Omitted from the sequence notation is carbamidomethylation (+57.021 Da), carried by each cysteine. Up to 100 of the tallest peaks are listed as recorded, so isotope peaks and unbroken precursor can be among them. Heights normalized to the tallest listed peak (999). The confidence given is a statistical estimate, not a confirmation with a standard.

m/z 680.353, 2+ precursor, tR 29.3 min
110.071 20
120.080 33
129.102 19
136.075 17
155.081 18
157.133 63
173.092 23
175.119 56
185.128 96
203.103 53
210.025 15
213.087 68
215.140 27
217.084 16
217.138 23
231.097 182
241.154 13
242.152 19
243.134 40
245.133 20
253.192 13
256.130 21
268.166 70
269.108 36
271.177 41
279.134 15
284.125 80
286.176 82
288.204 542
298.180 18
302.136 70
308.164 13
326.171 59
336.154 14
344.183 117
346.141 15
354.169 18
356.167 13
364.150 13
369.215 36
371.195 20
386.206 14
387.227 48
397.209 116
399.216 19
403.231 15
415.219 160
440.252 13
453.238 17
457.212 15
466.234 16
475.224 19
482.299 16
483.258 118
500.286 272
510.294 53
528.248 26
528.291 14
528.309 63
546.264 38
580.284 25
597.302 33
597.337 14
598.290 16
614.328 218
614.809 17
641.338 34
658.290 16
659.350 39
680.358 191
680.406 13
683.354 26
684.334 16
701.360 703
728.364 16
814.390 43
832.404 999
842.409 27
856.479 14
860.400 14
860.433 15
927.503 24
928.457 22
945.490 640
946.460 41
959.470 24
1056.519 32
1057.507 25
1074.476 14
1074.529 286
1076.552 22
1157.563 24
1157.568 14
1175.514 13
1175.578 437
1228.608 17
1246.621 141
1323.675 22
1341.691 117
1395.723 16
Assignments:
175.119: y1
288.204: y2
403.231: y3
500.286: y4
614.328: y5
701.360: y6
832.404: y7
945.490: y8
1074.529: y9
1175.578: y10
1246.621: y11
185.128: b2
286.176: b3
415.219: b4
528.309: b5
659.350: b6
860.433: b8
271.177: y2-NH3
386.206: y3-NH3
483.258: y4-NH3
597.302: y5-NH3
683.354: y6-H2O
684.334: y6-NH3
814.390: y7-H2O
928.457: y8-NH3
1056.519: y9-H2O
1057.507: y9-NH3
1157.563: y10-H2O
1228.608: y11-H2O
614.809: y11-H2O^2
268.166: b3-H2O
397.209: b4-H2O
510.294: b5-H2O
641.338: b6-H2O
728.364: b7-H2O
842.409: b8-H2O
157.133: a2
387.227: a4
680.358: precursor^2
155.081: internal-AT-H2O
173.092: internal-AT
203.103: internal-TE-CO
213.087: internal-PD
215.140: internal-EL-CO
217.138: internal-LM-CO
231.097: internal-TE
243.134: internal-EL
245.133: internal-LM
284.125: internal-ATE-H2O
302.136: internal-ATE
326.171: internal-PDL
344.183: internal-TEL
475.224: internal-TELM
First choice: IATELMSNPDLR (0.99)
Mods: none; Molecular formula: C57H98N16O20S; Calculated monoisotopic mass: 1358.6864 Da; Matched intensity: 87%; Cleavages seen: 11 of 11; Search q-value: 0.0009; Neutral mass: 1358.691 Da; Order not fixed by the main ion series: none

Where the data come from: In terms of species, the sample is from Schistosoma haematobium. The sample: strain: Egyptian strain. Cleaved with trypsin. Acquisition was done on TripleTOF 5600.